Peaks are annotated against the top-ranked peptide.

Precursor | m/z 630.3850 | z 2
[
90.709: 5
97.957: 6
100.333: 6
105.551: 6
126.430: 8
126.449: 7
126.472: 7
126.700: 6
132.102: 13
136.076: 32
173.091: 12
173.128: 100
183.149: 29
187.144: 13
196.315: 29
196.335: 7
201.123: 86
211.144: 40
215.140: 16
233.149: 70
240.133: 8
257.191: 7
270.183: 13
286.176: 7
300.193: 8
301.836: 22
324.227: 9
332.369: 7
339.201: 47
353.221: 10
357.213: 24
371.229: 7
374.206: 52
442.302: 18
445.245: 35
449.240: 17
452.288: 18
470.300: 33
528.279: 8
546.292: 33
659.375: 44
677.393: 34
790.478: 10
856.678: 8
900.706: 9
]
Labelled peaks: 132.102: y1 +L, 233.149: y2 +T, 677.393: y6, 790.478: y7 +I, 201.123: b2 +SL, 300.193: b3 +V, 357.213: b4 +G, 470.300: b5 +L, 215.140: y2-H2O, 286.176: y3-H2O, 449.240: y4-H2O, 659.375: y6-H2O, 339.201: b4-H2O, 452.288: b5-H2O, 173.128: a2, 442.302: a5, 173.091: internal AT, 183.149: internal IP-CO, 211.144: internal IP, 270.183: internal LVG, 324.227: internal LIP, 374.206: internal PLY, 445.245: internal PLYA, 546.292: internal PLYAT, 136.076: Imm-Y
Match: SLVGLIPLYATL
Confidence: secure
Modified residues: none | Molecular formula: C61H102N12O16 | Monoisotopic mass: 1258.7537 Da | Precursor error: +1.4 ppm | Cleavages seen: 7 of 11 | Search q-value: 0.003 | Source protein: Mannosyl-oligosaccharide glucosidase (SMACR_02453, A0A8S8ZVH8) | Location: 662-673 | Protein's organism: Sordaria macrospora | Precursor neutral mass: 1258.755 Da | Specificity: one end was not made by the enzyme

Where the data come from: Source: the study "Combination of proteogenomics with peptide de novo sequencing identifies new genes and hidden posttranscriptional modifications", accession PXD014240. The material is from Sordaria macrospora. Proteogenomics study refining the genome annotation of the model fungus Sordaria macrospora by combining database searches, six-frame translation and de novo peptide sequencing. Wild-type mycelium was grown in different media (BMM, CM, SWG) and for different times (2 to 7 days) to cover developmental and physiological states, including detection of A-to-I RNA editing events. The sample: strain: R19027 (wild type); genotype: wild type; genome: PRJNA391581; material: mycelium; time: 7 days; medium: BMM liquid medium; method: trypsin digestion, pH 8. The digestion used trypsin.